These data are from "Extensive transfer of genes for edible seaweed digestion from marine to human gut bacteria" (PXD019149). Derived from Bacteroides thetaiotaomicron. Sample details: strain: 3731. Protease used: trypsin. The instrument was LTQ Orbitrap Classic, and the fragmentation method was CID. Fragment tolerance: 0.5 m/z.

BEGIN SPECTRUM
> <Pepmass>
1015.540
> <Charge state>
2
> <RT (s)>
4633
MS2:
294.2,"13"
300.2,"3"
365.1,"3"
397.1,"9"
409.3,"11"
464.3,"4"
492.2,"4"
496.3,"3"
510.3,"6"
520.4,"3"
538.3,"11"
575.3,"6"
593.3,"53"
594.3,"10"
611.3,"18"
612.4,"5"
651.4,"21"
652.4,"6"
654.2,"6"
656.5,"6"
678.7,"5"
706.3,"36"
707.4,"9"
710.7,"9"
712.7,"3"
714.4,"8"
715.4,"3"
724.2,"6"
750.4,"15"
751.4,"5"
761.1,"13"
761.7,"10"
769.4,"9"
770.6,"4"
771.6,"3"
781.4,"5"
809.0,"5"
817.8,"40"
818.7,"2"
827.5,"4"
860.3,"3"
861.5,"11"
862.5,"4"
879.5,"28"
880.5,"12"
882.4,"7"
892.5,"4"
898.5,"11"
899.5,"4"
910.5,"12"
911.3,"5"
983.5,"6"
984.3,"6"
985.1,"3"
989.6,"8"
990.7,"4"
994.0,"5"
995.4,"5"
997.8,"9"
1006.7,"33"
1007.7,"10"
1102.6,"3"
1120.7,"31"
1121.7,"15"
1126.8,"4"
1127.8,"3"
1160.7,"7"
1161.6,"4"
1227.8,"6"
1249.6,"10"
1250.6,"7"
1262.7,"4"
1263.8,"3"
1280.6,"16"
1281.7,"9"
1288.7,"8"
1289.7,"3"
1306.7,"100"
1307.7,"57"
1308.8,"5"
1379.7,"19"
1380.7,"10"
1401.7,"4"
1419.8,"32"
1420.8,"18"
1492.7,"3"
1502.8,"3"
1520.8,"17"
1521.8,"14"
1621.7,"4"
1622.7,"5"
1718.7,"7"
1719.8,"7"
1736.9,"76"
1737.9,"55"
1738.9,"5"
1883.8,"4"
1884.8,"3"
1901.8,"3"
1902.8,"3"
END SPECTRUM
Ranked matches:
1) [Gln->pyro-Glu]-QVGELTIGELKEVLEDFK | very high, 99%
Modified residues: cyclisation to pyroglutamate on the N-terminus
Theoretical neutral mass: 2029.0619 Da
Intensity explained: 78%
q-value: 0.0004
Precursor neutral mass: 2029.065 Da
Order not shown by the fragments: Q1-E4, L10-K11, F17-K18
Fragment assignments:
294.2: y2 +FK
409.3: y3 +D
538.3: y4 +E
651.4: y5 +L
750.4: y6 +V
879.5: y7 +E
1120.7: y9 +LK
1249.6: y10 +E
1306.7: y11 +G
1419.8: y12 +I
710.7: y12^2+
1520.8: y13 +T
761.1: y13^2+
817.8: y14^2+ +L
397.1: b4
510.3: b5 +L
611.3: b6 +T
781.4: b8 +IG
910.5: b9 +E
1280.6: b12 +LKE
1379.7: b13 +V
1492.7: b14 +L
1736.9: b16 +ED
520.4: y4-H2O
861.5: y7-H2O
989.6: y8-H2O
1102.6: y9-H2O
1288.7: y11-H2O
1401.7: y12-H2O
1502.8: y13-H2O
593.3: b6-H2O
706.3: b7-H2O
892.5: b9-H2O
1262.7: b12-H2O
1006.7: parent-H2O^2+
612.4: b6 isotope
652.4: y5 isotope
751.4: y6 isotope
880.5: y7 isotope
911.3: b9 isotope
990.7: y8-H2O isotope
1121.7: y9 isotope
1250.6: y10 isotope
1281.7: b12 isotope
1307.7: y11 isotope
1380.7: b13 isotope
1420.8: y12 isotope
1521.8: y13 isotope
1737.9: b16 isotope